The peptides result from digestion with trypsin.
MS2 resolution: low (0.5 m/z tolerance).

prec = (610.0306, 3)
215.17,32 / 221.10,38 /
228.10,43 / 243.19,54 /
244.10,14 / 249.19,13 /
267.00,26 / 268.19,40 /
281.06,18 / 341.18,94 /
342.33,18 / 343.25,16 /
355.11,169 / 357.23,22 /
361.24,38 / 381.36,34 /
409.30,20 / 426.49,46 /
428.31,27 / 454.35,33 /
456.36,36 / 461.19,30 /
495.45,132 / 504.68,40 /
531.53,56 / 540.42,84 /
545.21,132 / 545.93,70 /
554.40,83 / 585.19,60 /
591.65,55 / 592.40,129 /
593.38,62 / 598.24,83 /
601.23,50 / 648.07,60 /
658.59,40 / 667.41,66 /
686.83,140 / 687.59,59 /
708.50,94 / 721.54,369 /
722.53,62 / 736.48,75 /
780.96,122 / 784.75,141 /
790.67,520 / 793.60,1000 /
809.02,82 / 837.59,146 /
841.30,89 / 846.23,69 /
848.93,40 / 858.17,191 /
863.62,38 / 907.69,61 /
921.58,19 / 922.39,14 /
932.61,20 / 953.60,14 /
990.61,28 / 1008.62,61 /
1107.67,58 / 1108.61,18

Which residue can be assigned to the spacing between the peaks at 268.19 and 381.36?
They sit 113.17 apart, and that matches leucine or isoleucine (L/I) (residue mass 113.08).

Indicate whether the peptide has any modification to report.
Yes, the peptide has a heavy SILAC label on K6 and a heavy SILAC label on K16.

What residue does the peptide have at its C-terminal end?
Lysine [K].

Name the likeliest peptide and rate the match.
IENVEK[Label:13C(6)15N(2)]AESVLINLLK[Label:13C(6)15N(2)] [high, 99%]

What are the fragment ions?
y2+ +LK[Label:13C(6)15N(2)] = 268.19, y3+ +L = 381.36, y4+ +N = 495.45, y8+ = 907.69, y8++ = 454.35, y12++ = 686.83, y13++ +V = 736.48, y14++ +N = 793.60, y15++ +E = 858.17, b2+ +IE = 243.19, b3+ +N = 357.23, b4+ +V = 456.36, b8+ = 921.58, b9+ +S = 1008.62, b12++ +VLI = 667.41, b14++ +NL = 780.96, b15++ +L = 837.59, y14-H2O++ = 784.75, b9-H2O+ = 990.61, a2+ = 215.17, b10++ or y10++ = 554.40, y6+ or b6+ = 721.54, b8+ isotope = 922.39